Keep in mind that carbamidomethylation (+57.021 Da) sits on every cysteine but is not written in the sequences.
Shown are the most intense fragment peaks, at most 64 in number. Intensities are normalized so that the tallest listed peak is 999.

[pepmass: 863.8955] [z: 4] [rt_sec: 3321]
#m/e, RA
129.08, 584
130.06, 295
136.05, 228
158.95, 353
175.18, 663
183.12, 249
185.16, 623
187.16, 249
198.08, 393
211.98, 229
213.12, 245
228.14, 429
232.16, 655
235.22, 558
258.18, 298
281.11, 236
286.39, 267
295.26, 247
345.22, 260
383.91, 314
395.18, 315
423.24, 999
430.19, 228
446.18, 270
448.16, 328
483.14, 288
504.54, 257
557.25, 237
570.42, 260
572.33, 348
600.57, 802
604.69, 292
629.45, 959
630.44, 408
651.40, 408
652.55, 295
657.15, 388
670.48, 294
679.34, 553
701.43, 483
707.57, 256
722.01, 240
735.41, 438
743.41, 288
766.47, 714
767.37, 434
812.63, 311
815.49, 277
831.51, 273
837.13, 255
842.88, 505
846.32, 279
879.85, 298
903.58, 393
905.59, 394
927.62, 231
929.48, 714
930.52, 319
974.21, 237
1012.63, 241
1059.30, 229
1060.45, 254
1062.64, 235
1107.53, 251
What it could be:
1. WVHPSQVASTQGTGMGGM[Oxidation]TSM[Oxidation]QTMYHGNLLGR	35%
2. WVHPSQVASTQGTGM[Oxidation]GGMTSM[Oxidation]QTMYHGNLLGR	35%
3. WVHPSQVASTQGTGM[Oxidation]GGM[Oxidation]TSMQTMYHGNLLGR	5%
4. WVHPSQVASTQGTGMGGM[Oxidation]TSMQTM[Oxidation]YHGNLLGR	5%
5. anything else	20%
Same sequence; the site is what is uncertain.
Neutral mass: 3451.553 Da
Matched peaks, assuming the first:
| m/z | ion |
|---|---|
| 136.05 | imm(Y) |
| 175.18 | y1 |
| 232.16 | y2 |
| 258.18 | a2 |
| 345.22 | y3 |
| 383.91 | y7²⁺ |
| 395.18 | a3 |
| 423.24 | b3 |
| 572.33 | y5 |
| 629.45 | y6 |
| 630.44 | y6+i |
| 735.41 | b6 |
| 766.47 | y7 |
| 767.37 | y7+i |
| 905.59 | b8 |
| 929.48 | y8 |
| 930.52 | y8+i |
| 1060.45 | y9 |
| 1107.53 | y21-H2O²⁺ |

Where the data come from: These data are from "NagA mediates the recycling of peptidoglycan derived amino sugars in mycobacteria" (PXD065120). The sample analysed here came from Mycolicibacterium smegmatis. Sample details: material: whole cells; medium: Middlebrook 7H9; time: mid-exponential phase (OD600 0.8); genotype: wild type. Enzymatic digestion was performed using trypsin. Instrument | Orbitrap Fusion. Expect fragment mass errors of up to 0.5 m/z.